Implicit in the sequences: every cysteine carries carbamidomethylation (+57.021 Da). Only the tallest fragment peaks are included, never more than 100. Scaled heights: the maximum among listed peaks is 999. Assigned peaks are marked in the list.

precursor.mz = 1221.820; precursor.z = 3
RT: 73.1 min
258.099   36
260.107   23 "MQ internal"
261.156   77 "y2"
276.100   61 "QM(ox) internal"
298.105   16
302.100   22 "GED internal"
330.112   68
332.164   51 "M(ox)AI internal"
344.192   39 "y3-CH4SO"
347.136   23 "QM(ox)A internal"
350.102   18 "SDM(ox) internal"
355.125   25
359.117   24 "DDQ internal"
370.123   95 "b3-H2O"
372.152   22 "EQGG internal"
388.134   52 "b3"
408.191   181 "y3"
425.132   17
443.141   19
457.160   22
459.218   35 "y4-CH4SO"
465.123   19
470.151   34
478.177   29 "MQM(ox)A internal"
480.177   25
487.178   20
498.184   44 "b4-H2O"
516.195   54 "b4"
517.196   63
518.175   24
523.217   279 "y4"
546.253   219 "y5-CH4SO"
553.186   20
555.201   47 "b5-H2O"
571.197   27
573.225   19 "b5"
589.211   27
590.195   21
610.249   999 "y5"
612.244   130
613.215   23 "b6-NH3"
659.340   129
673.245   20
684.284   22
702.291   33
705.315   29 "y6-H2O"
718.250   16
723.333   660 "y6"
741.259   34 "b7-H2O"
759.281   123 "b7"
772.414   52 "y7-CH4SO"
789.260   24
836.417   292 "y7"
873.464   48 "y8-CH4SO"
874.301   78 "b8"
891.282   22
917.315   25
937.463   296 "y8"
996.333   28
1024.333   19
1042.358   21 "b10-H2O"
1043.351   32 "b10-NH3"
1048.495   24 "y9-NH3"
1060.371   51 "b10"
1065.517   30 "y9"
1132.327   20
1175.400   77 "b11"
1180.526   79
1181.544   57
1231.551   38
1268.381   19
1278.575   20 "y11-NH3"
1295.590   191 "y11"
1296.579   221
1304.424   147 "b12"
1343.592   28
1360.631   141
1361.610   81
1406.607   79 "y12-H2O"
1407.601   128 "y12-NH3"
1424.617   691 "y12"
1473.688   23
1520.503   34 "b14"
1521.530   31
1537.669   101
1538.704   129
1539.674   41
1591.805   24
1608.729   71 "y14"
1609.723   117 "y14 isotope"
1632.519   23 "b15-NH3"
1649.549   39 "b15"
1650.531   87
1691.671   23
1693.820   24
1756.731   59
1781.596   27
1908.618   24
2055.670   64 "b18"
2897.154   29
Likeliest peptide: EEEQGGEDGEDESEEMQM(ox)AIEDDQTLLSDM(ox)NK
Est. probability: 60%
Runners-up: EEEQGGEDGEDESEEM(ox)QMAIEDDQTLLSDM(ox)NK (confidence 40%)
Localization is not certain.
Taxon: Sordaria macrospora

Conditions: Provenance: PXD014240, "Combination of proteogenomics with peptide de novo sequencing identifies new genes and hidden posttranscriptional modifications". Source species: Sordaria macrospora. Experimental condition: strain: R19027 (wild type); genotype: wild type; genome: PRJNA391581; material: mycelium; time: 7 days; medium: BMM liquid medium; method: trypsin digestion, pH 8. Digestion was done with trypsin.